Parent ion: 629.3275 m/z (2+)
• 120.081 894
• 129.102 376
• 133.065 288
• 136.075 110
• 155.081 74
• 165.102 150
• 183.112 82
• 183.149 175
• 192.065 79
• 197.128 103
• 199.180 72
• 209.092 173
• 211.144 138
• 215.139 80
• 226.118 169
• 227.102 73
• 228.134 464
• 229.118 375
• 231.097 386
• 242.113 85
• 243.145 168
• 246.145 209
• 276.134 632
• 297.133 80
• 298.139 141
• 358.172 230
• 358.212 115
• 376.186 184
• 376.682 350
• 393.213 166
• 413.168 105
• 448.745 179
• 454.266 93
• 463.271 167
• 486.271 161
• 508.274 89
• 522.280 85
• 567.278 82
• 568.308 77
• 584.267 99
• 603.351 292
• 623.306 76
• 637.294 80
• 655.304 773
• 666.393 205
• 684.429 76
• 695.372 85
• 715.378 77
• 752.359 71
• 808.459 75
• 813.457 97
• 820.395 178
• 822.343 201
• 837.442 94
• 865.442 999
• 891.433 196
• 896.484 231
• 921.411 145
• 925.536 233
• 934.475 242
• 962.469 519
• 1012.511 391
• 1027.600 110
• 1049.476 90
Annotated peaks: {"246.15": "y2", "393.21": "y3", "603.35": "y5", "243.15": "b2", "358.17": "b3", "584.27": "b5", "655.30": "b6", "752.36": "b7", "376.68": "b7^2+", "865.44": "b8", "1012.51": "b9", "228.13": "y2-H2O", "229.12": "y2-NH3", "376.19": "y3-NH3", "226.12": "b2-NH3", "637.29": "b6-H2O", "837.44": "a8", "183.15": "int(PI-CO)", "209.09": "int(PE-H2O)", "211.14": "int(PI)", "227.10": "int(PE)", "276.13": "int(FQ)", "298.14": "int(PEA)", "358.21": "int(PIF)", "413.17": "int(DPEA)", "486.27": "int(PIFQ)", "508.27": "int(PEAPI)", "120.08": "imm. F"}
Peptide: NKDPEAPIFQV
ID confidence: near certain, 99%
PTMs: none | Share of listed intensity explained: 59% | Bond coverage: 7 of 10 | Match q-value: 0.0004 | Protein match: Electron transfer flavoprotein subunit alpha, mitochondrial (ETFA, P13804) | Protein positions: 300-310 | Protein's organism: Homo sapiens | Neutral mass: 1256.640 Da | Residues the ladder does not order: N1-K2, P4-E5, Q10-V11
Apparently also in the isolation window: SFRVSQDAAPGSPLDKLV (3+, m/z 629.67): y6 684.43, b7 820.40, b8 891.43, y9 925.54, b9 962.47

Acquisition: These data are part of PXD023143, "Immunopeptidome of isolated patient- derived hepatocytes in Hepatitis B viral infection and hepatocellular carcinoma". The biological source of the sample is Homo sapiens. Sample details: extract: HLA-I bound peptides (immunoprecipitation). The analysis was done without digesting the sample with a protease. Acquired on Orbitrap Fusion Lumos with HCD.